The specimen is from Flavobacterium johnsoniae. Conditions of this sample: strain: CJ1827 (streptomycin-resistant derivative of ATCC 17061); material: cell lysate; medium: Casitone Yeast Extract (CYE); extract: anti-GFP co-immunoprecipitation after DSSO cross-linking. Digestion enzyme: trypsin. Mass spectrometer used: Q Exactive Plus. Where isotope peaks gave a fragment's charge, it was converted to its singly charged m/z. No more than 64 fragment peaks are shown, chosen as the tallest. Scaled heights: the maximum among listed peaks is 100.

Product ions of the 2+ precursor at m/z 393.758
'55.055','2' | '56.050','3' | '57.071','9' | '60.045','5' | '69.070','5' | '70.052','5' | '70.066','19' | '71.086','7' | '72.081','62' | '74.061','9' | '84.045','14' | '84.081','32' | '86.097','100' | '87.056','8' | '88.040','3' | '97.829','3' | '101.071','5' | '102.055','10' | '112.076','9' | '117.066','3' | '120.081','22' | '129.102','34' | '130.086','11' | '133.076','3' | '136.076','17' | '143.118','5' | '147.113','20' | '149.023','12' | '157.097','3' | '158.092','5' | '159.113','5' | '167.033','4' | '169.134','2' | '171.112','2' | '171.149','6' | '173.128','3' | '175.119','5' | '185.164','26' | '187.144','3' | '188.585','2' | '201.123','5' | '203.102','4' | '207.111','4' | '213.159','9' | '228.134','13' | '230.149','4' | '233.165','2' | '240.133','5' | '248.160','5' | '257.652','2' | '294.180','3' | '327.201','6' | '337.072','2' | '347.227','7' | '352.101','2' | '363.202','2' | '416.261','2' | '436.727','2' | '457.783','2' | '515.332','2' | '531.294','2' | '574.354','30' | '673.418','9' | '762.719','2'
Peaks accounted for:
ion	m/z
y1 +K	147.113
y2 +T	248.160
y3 +V	347.227
y5 +NL	574.354
y6 +V	673.418
b2 +IV	213.159
b3 +N	327.201
y1-H2O	129.102
y1-NH3	130.086
y2-H2O	230.149
a2	185.164
int. VT-CO	173.128
int. VT	201.123
int. NL	228.134
V immonium	72.081
T immonium	74.061
K-NH3 immonium	84.081
L/I immonium	86.097
N immonium	87.056
Likeliest peptide: IVNLVTK - 0.85; alternatively IVVQVTK - 0.10
PTMs: none; Molecular formula: C36H67N9O10; Bond coverage: 6 of 6; Precursor neutral mass: 785.501 Da; Residues the ladder does not order: none